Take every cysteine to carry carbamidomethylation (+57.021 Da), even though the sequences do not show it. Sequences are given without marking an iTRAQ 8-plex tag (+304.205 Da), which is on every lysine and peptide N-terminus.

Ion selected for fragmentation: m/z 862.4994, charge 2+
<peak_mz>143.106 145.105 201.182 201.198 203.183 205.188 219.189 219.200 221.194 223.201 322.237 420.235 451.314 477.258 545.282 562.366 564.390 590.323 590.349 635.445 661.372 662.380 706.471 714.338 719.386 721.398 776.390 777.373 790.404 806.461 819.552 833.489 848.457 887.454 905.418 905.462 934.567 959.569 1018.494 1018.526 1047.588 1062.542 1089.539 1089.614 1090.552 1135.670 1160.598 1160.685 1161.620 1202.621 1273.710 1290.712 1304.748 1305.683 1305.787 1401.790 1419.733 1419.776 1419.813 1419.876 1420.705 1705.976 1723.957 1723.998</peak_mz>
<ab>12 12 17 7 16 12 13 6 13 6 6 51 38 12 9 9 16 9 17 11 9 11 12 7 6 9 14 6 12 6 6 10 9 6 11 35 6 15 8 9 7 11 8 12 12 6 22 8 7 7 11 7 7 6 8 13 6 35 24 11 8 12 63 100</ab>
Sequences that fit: {"DGLAEDLAALK": "almost certain, 99%"}
Mods: only the fixed ones | Formula: C62[13C]14H130N18[15N]2O24 | Theoretical neutral mass: 1722.9977 Da | Cleavages seen: 10 of 10 | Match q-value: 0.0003 | Organism: Felis catus | Precursor neutral mass: 1722.984 Da | Residues whose order the peaks leave open: none
Annotated peaks:
- y1, 451.314
- y2, 564.390
- y3, 635.445
- y4, 706.471
- y5, 819.552
- y6, 934.567
- y10, 1304.748
- b1, 420.235
- b2, 477.258
- b3, 590.349
- b4, 661.372
- b5, 790.404
- b7, 1018.526
- b9, 1160.598
- precursor, 1723.998

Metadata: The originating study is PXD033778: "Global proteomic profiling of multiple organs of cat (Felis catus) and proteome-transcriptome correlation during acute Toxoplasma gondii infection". The analysed material came from Felis catus. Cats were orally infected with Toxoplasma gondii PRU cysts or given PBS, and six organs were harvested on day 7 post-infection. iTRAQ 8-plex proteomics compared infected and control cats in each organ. Sample conditions: time: 7 days post-infection. The proteins underwent trypsin digestion. The experiment used TripleTOF 5600 as its mass spectrometer.